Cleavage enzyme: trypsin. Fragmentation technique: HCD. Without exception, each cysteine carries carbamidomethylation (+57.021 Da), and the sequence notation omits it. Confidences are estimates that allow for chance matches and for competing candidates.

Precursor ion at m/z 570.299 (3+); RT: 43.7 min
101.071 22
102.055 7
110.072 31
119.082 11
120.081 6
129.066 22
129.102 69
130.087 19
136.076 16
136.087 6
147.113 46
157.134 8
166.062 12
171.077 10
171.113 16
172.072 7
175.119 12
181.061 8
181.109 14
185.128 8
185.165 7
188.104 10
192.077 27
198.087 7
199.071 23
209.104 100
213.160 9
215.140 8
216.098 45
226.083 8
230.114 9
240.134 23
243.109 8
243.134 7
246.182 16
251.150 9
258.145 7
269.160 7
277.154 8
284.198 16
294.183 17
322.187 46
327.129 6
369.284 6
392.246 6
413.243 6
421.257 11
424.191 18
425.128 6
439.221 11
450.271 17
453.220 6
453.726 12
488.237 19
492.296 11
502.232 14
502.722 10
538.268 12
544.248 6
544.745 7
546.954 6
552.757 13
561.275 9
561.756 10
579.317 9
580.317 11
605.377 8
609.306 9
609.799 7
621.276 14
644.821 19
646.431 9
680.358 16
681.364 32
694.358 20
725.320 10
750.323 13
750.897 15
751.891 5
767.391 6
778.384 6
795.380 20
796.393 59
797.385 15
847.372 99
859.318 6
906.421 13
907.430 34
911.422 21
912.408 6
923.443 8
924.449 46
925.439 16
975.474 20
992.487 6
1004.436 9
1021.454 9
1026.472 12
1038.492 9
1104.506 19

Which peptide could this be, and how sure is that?
- AHLVAIEKPECTGQR	99%

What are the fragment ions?
101.07 -> imm. Q | 102.06 -> imm. E | 110.07 -> imm. H | 175.12 -> y1 | 181.11 -> a2 | 209.10 -> b2 | 284.20 -> internal-LVA | 294.18 -> b6-H2O^2+ | 322.19 -> b3 | 413.24 -> internal-VAIE | 421.26 -> b4 | 424.19 -> y7^2+ | 488.24 -> y8^2+ | 492.30 -> b5 | 544.25 -> y9-NH3^2+ | 544.75 -> y9-NH3^2+ M+1 | 552.76 -> y9^2+ | 605.38 -> b6 | 609.31 -> y10^2+ | 621.28 -> y5 | 644.82 -> y11^2+ | 694.36 -> y12^2+ | 750.32 -> y6 | 750.90 -> y13^2+ | 847.37 -> y7 | 975.47 -> y8 | 1104.51 -> y9
Likely interfering peptide: TNQDTEGFVK (2+), giving 147.11 -> y1 | 216.10 -> b2 | 246.18 -> y2 | 450.27 -> y4 | 579.32 -> y5 | 680.36 -> y6 | 923.44 -> y8